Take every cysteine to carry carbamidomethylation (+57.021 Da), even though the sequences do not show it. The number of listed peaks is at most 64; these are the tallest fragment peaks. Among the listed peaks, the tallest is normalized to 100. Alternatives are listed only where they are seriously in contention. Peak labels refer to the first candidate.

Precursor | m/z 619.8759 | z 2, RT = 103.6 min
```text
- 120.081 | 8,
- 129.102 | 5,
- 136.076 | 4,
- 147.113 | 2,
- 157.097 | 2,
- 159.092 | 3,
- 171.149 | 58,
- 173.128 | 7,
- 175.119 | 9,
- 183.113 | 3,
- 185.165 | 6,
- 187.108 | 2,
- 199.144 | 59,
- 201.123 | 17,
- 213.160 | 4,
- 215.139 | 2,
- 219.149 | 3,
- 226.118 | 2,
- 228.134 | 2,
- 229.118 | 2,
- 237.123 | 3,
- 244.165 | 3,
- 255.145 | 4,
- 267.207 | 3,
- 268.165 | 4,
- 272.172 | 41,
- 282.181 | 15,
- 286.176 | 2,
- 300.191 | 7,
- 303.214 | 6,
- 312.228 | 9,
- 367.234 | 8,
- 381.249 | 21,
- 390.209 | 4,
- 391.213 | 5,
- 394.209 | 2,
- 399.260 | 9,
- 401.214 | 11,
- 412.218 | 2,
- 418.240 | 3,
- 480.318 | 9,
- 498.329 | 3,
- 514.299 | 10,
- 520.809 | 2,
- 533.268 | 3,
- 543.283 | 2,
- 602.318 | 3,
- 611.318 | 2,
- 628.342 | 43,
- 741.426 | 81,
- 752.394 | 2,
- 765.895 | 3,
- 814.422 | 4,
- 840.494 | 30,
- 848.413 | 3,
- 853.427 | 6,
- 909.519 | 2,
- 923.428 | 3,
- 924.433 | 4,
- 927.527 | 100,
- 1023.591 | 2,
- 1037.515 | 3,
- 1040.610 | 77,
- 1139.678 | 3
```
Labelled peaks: 171.15 = a2, 173.13 = int IS-28, 175.12 = y1, 183.11 = int IS-18, 185.17 = int VI-28, 187.11 = int SV, 199.14 = b2, 201.12 = int IS, 213.16 = int VI, 228.13 = int IN, 255.15 = y2-17, 272.17 = y2, 282.18 = int VIS-18, 300.19 = int VIS, 312.23 = b3, 381.25 = b4-18, 399.26 = b4, 401.21 = y3, 480.32 = b5-18, 498.33 = b5, 514.30 = y4, 520.81 = y9(2+), 611.32 = y5-17, 628.34 = y5, 741.43 = y6, 840.49 = y7, 909.52 = y8-18, 927.53 = y8, 1023.59 = y9-17, 1040.61 = y9, 1139.68 = y10
Suggested sequence: VVISVINLEPR, firm, 99%
Calculated monoisotopic mass: 1237.7394 Da | Intensity explained: 85% | Bond coverage: 10 of 10 | Protein match: Cartilage intermediate layer protein 1 (CILP, O75339) | Residues: 773-783 | Measured neutral mass: 1237.737 Da | Cleavage: one end was not made by the enzyme

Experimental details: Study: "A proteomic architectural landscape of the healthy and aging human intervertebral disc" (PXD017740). Species of origin: Homo sapiens. Recorded for this sample: material: intervertebral disc; extract: 4M guanidine hydrochloride extract, tryptic peptides; fraction: high pH reversed-phase fraction 2. Digestion protease: trypsin. Peptides were fragmented with HCD and the spectra were recorded on Orbitrap Fusion Lumos.